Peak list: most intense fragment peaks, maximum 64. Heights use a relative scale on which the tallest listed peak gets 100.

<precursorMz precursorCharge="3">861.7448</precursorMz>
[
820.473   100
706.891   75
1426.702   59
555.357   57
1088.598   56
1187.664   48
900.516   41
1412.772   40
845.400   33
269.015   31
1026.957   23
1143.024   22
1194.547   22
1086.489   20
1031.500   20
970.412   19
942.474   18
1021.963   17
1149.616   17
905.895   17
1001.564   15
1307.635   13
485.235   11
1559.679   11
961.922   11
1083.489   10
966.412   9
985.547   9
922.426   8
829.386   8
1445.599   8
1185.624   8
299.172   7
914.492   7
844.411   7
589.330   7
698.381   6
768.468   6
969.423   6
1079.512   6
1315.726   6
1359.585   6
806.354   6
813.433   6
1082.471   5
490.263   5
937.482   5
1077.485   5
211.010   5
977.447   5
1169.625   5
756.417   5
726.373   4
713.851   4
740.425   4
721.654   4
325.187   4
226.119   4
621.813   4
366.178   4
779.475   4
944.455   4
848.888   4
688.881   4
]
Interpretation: VAQLEAQC(cam)QEPC(cam)KDTVQIHDIT (fairly high, 90%)
PTMs: carbamidomethylation on C8 and carbamidomethylation on C12
Formula: C107H175N31O39S2
Precursor error: +0.8 ppm
Specificity: one end was not made by the enzyme
Residues whose order the peaks leave open: V1-Q3, A6-Q7, C8-E10, P11-C12, K13-V16, Q17-I18, H19-T22
Fragment annotation:
ion	m/z
b3	299.172
y4	485.235
y12++	713.851
y6	726.373
y15++	922.426
y16-H2O++	977.447
y17++	1021.963
y18-H2O++	1077.485
y18++	1086.489
y19++	1143.024
y10	1169.625
y12	1426.702

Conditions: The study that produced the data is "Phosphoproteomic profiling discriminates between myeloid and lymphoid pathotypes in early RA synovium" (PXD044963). The sample was taken from Homo sapiens. Experimental condition: material: synovial tissue biopsy; clinical group: rheumatoid arthritis, lymphoid pathotype; treatment: none (treatment-naive); extract: total proteome. Protease: trypsin. The mass spectrometer was Q Exactive.